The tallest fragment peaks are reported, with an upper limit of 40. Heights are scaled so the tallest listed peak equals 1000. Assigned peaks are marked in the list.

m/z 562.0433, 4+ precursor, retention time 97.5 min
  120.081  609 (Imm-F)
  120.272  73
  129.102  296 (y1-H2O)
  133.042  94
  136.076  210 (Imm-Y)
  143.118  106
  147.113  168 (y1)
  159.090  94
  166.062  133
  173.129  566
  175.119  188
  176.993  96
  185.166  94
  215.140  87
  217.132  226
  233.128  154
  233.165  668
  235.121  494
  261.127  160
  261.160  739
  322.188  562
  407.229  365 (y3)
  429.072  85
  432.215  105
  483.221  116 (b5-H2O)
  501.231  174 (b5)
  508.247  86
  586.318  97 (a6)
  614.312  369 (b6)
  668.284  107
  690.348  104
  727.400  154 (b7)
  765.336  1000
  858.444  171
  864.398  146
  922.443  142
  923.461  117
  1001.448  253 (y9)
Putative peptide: KEGADLIVAIPHSGFSSEPYK (probable, 90%)
Modifications: none; Monoisotopic mass: 2244.1426 Da; Intensity explained: 30%; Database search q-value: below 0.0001; Protein match: 2',3'-cyclic-nucleotide 2'-phosphodiesterase/3'-nucleotidase (cpdB, B4F2Y1); Protein positions: 216-236; Taxon: Proteus mirabilis; Measured neutral mass: 2244.144 Da; Order not shown by the fragments: K1-D5, V8-H12, S13-E18, P19-Y20

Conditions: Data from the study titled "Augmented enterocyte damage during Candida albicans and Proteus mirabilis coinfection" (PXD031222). The study covers Candida albicans and Proteus mirabilis HI4320. Conditions of this sample: strain: HI4320; medium: KBM cell culture medium; treatment: none (unconditioned medium); time: 5 h. The peptides come from proteins digested with trypsin. What were the spectra measured on? Q Exactive HF.